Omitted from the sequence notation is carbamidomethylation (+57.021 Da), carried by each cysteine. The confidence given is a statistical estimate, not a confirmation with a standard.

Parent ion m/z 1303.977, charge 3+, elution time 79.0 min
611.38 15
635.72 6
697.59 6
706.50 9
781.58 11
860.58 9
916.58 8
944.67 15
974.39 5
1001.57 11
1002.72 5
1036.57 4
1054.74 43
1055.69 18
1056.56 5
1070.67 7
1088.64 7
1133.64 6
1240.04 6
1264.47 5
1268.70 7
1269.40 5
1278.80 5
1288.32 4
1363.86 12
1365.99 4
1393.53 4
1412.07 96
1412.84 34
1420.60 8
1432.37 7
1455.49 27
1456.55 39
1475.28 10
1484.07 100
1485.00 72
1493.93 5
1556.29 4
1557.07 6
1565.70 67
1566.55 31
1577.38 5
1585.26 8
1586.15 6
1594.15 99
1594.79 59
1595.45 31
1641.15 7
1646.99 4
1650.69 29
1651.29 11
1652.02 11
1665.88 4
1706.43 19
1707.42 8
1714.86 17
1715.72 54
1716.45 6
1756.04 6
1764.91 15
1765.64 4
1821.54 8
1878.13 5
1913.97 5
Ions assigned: y8 (860.58), y10 +PP (1054.74), y12 +SH (1278.80), y15 +TQS (1594.79), y16 +A (1665.88), y18 +VI (1878.13), y26^2 (1412.07), y27^2 +S (1455.49), y28^2 +G (1484.07), y29^2 +Y (1565.70), y30^2 +G (1594.15), y31^2 +L (1650.69), y32^2 +E (1714.86), b6 (611.38), b8 +LG (781.58), b9 +Y (944.67), b10 +G (1001.57), b11 +S (1088.64), y10-18 (1036.57), y29-18^2 (1556.29), b7-18 (706.50), b11-18 (1070.67), a9 (916.58), b10 iso1 (1002.72), y10 iso1 (1055.69)
Rank 1: APTLVELGYGSPEAFIEEEVIATQSSHPPGEDAAIER (strong, 90%)
Modifications: none; Formula: C172H265N43O61; Monoisotopic mass: 3908.8956 Da; Explained intensity: 58%; Bonds covered: 13 of 36; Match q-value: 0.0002; Protein: DNA photolyase, putative (Tb11.01.4170, Q382U6); Protein's organism: Trypanosoma brucei; Observed mass: 3908.909 Da

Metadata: The sample derives from Trypanosoma brucei brucei TREU927. Recorded for this sample: strain: TREU927; material: affinity-purified mitoribosomal small subunit assembly intermediate. Digestion was done with trypsin. The measurements were made on LTQ Orbitrap Elite. MS2 resolution: low (0.5 m/z tolerance).